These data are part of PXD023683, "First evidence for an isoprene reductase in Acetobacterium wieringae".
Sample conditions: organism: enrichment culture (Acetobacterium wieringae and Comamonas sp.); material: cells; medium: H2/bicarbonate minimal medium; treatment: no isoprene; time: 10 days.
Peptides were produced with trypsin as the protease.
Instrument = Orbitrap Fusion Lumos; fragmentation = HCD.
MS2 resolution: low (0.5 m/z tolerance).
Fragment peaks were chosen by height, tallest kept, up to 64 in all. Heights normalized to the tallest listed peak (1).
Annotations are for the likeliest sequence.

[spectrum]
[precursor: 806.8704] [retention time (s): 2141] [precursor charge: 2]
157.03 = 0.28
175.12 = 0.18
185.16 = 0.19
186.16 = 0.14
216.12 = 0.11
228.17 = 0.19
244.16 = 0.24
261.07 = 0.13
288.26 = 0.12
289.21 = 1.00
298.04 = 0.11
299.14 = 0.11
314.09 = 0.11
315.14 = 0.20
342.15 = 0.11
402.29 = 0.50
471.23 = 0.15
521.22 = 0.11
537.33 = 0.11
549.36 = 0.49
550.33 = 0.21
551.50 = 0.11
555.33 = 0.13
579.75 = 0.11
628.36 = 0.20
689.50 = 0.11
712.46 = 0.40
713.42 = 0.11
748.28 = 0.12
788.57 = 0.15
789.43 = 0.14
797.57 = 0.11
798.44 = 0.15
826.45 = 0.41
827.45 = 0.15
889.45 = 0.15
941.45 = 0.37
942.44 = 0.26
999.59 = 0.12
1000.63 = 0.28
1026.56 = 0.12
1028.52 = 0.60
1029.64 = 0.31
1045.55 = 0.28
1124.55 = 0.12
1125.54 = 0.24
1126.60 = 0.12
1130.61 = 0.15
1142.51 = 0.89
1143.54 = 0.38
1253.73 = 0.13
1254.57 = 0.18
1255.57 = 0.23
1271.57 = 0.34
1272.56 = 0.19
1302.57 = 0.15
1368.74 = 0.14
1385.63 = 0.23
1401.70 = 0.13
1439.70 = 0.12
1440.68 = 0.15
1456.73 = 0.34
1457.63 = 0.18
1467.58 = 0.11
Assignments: 175.12: y1; 228.17: b2; 289.21: y3; 342.15: b3; 402.29: y4; 471.23: b4; 549.36: y5; 550.33: y5 13C; 712.46: y6; 713.42: y6 13C; 826.45: y7; 827.45: y7 13C; 941.45: y8; 942.44: y8 13C; 1028.52: y9; 1029.64: y9 13C; 1124.55: y10-H2O; 1125.54: y10-NH3; 1126.60: y10-NH3 13C; 1142.51: y10; 1143.54: y10 13C; 1254.57: y11-NH3; 1271.57: y11; 1272.56: y11 13C; 1385.63: y12; 1439.70: y13-NH3; 1456.73: y13; 1457.63: y13 13C
Leading candidate: (carb)-IANENSDNYFIGGR [85%]; none of these [15%]
Modified residues: carbamylation on the N-terminus
Monoisotopic mass: 1611.7277 Da
Explained intensity: 62%
Backbone bonds with an ion: 12 of 13
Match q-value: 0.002
Measured neutral mass: 1611.726 Da
Order not fixed by the main ion series: none